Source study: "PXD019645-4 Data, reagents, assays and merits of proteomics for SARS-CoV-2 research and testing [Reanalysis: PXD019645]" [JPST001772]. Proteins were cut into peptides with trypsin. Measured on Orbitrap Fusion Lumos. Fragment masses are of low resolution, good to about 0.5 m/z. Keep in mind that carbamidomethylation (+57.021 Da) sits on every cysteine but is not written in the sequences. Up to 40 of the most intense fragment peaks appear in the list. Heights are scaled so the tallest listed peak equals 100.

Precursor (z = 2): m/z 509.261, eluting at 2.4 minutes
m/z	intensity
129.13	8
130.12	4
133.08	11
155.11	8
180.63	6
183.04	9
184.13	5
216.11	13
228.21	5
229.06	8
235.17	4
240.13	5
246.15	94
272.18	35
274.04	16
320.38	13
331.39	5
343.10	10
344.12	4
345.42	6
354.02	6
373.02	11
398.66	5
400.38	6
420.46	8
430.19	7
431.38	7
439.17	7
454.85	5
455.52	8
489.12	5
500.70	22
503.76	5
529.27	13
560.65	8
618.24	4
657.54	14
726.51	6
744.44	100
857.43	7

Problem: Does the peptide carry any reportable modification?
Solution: No.

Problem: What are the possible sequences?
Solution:
1. CLSQEKPR [99%]

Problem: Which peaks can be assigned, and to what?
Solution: 133.08 (a1); 246.15 (a2); 272.18 (y2); 274.04 (b2); 320.38 (y5-18^2); 343.10 (b3-18); 373.02 (y6^2); 400.38 (y3); 420.46 (y7-18^2); 489.12 (b4); 529.27 (y4); 618.24 (b5); 657.54 (y5); 726.51 (y6-18); 744.44 (y6); 857.43 (y7)